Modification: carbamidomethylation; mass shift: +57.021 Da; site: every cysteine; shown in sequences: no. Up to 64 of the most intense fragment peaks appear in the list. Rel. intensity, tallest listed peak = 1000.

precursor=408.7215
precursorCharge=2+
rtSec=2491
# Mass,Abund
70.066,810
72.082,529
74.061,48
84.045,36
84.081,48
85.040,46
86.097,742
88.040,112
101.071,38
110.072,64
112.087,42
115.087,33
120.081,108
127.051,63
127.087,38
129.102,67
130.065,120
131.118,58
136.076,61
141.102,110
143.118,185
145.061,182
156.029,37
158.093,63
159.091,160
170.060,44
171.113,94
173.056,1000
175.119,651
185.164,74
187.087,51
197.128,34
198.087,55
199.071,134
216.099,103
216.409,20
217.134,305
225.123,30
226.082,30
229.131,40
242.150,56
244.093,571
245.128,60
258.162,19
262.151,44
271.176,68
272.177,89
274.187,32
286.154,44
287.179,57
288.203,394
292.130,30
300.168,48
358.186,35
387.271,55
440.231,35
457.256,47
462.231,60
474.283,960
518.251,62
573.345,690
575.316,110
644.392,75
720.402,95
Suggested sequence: DGAVWLR (99%)
Modifications: none
Molecular formula: C37H57N11O10
Error: -0.7 ppm
Cleavages seen: 5 of 6
Observed mass: 815.428 Da
Identified fragments: 72.082 imm. V | 86.097 imm. L/I | 88.040 a1+ | 112.087 imm. R-NH3 | 143.118 AV-CO internal | 145.061 a2+ | 158.093 y1-NH3+ | 159.091 imm. W | 171.113 AV internal | 173.056 b2+ | 175.119 y1+ | 216.099 a3+ | 226.082 b3-H2O+ | 244.093 b3+ | 258.162 VW-CO internal | 271.176 y2-NH3+ | 286.154 VW internal | 287.179 y4++ | 288.203 y2+ | 457.256 y3-NH3+ | 474.283 y3+ | 573.345 y4+ | 644.392 y5+

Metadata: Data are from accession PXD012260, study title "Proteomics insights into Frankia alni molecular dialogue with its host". This one is from Frankia alni ACN14a. Sample details: strain: ACN14a. Proteolysis: trypsin. Instrument used: Q Exactive.